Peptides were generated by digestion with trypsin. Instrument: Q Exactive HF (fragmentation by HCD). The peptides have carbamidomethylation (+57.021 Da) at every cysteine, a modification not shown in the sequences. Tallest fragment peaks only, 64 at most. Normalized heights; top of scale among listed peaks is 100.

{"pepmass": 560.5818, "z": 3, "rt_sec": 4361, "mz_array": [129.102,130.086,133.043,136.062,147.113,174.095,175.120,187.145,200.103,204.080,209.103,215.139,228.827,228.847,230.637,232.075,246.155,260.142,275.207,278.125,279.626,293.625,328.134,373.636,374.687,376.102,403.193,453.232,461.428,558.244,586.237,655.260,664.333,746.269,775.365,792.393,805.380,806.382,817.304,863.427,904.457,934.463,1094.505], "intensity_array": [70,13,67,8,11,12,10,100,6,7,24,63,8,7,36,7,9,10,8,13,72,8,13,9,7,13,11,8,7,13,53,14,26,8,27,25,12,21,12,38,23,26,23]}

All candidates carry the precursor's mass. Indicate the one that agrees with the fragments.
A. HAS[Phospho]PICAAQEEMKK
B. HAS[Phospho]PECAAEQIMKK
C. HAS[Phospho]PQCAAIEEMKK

Option A.

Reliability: confident, 99%
Assignments: y1-H2O (129.102) | y1-NH3 (130.086) | C(cam) immonium (133.043) | y1 (147.113) | b2 (209.103) | y2 (275.207) | b3-H3PO4 (278.125) | b5²⁺ (293.625) | b6²⁺ (373.636) | b3 (376.102) | a5 (558.244) | b5 (586.237) | y5 (664.333) | b6 (746.269) | y6-NH3 (775.365) | y6 (792.393) | b7 (817.304) | y7 (863.427) | y8 (934.463) | y9 (1094.505)